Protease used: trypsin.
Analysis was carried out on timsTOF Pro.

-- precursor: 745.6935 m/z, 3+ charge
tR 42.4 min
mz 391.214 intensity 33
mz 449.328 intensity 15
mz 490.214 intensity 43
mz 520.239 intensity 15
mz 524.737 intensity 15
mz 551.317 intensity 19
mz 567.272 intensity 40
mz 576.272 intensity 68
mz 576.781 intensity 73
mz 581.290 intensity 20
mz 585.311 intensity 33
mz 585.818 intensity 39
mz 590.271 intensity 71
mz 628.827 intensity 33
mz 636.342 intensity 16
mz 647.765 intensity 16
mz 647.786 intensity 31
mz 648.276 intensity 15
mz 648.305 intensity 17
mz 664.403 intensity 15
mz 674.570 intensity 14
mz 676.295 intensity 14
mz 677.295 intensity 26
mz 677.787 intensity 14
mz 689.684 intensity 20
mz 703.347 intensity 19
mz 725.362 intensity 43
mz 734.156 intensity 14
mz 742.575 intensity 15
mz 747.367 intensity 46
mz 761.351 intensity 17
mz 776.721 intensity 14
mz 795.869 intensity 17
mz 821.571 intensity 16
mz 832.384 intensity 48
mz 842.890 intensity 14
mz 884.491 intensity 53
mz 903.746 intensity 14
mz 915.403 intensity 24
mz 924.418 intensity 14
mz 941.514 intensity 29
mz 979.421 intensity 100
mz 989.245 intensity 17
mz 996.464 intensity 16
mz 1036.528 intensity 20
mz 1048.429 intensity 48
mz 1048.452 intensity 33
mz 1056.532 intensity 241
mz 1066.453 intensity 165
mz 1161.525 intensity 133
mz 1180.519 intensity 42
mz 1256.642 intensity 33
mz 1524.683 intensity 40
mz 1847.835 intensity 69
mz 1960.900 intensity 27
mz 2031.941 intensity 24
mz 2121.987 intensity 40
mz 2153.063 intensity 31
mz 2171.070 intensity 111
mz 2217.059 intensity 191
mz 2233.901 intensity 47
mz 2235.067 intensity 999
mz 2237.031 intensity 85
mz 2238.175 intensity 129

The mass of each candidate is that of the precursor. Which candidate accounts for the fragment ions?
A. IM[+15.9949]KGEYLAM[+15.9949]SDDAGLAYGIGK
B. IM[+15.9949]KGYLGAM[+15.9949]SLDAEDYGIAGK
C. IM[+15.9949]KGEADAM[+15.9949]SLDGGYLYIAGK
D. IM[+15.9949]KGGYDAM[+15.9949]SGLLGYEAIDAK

Option C.

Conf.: 0.99
Peak assignments: 490.214 (b9^2+) | 551.317 (y5) | 585.311 (y11^2+) | 585.818 (y11^2+ isotope) | 590.271 (b11^2+) | 628.827 (y12^2+) | 647.786 (b12^2+) | 664.403 (y6) | 676.295 (b13^2+) | 761.351 (b7) | 832.384 (b8) | 842.890 (b16^2+) | 884.491 (y8) | 915.403 (b17-18^2+) | 924.418 (b17^2+) | 941.514 (y9) | 979.421 (b9) | 1048.452 (b10-18) | 1056.532 (y10) | 1066.453 (b10) | 1161.525 (b11-18) | 1256.642 (y12) | 1847.835 (b17) | 1960.900 (b18) | 2031.941 (b19) | 2121.987 (y20) | 2235.067 (prec)